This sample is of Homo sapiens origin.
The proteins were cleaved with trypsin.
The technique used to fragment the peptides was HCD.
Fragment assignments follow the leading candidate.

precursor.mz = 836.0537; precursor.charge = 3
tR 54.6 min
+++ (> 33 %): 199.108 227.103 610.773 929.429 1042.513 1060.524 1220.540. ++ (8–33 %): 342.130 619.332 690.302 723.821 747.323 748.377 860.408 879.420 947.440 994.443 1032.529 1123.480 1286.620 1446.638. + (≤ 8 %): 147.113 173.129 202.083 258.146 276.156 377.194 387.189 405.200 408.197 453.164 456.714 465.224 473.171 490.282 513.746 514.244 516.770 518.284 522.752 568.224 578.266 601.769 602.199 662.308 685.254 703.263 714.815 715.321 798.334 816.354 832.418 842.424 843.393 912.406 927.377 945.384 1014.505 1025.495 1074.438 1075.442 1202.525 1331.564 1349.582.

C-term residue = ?
The residue is lysine (K).

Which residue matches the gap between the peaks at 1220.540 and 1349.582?
They sit 129.042 apart, and that matches glutamate (E) (residue mass 129.043).

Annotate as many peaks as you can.
- 147.113: y1
- 276.156: y2
- 405.200: y3
- 518.284: y4
- 619.332: y5
- 748.377: y6
- 879.420: y7
- 994.443: y8
- 1123.480: y9
- 1220.540: y10
- 610.773: y10(2+)
- 1349.582: y11
- 1446.638: y12
- 723.821: y12(2+)
- 202.083: b2
- 690.302: b6
- 747.323: b7
- 860.408: b8
- 947.440: b9
- 1060.524: b10
- 1286.620: b12
- 258.146: y2-H2O
- 387.189: y3-H2O
- 1202.525: y10-H2O
- 601.769: y10-H2O(2+)
- 1331.564: y11-H2O
- 714.815: y12-H2O(2+)
- 929.429: b9-H2O
- 1042.513: b10-H2O
- 662.308: a6
- 832.418: a8
- 1032.529: a10
- 199.108: int(PE-CO)
- 227.103: int(PE)
- 342.130: int(PED)
- 473.171: int(PEDM)
- 568.224: int(PEPED)
- 703.263: int(PEDMET)
- 715.321: y12-H2O(2+) isotope

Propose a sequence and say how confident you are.
SNGFFHGISIPEPEDMETLEEK
Probability: 99%

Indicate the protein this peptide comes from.
Cyclin-dependent kinase-like 4 (CDKL4, Q5MAI5), residues 230 to 251.

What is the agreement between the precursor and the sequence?
The error is +0.9 ppm, given a calculated m/z of 836.0529.

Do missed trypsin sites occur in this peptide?
There are none.

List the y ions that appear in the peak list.
y1, y2, y3, y4, y5, y6, y7, y8, y9, y10, y11 and y12.